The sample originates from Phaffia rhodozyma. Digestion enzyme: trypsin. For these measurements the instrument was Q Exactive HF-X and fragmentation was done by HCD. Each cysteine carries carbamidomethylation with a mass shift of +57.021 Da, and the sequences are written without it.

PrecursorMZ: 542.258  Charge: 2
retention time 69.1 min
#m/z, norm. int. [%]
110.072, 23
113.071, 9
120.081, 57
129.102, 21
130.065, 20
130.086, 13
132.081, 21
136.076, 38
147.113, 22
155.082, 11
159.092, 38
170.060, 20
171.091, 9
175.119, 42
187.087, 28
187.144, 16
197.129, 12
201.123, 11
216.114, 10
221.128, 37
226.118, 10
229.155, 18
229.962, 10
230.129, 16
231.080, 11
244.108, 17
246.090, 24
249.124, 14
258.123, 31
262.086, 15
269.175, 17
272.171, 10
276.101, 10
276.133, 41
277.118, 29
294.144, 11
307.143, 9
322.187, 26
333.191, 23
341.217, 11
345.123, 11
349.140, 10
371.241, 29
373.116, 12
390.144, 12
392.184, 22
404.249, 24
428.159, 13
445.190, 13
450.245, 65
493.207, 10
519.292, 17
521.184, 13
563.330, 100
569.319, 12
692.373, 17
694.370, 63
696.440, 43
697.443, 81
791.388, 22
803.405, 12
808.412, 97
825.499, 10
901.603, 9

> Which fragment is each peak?
imm(F) 120.08
y1 175.12
b3 276.10
y2 322.19
b4-NH3 373.12
b4 390.14
y3 450.25
b5 521.18
y4 563.33
y5 694.37
y6-NH3 791.39
y6 808.41

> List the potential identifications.
* SGMNMIQFR (99%)

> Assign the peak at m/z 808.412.
The annotation at m/z 808.412 is y6, which stands for the last 6 residues (NMIQFR), charge 1+.

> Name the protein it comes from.
DNA replication licensing factor MCM5 (A0A0F7SJH2), residues 158 to 166.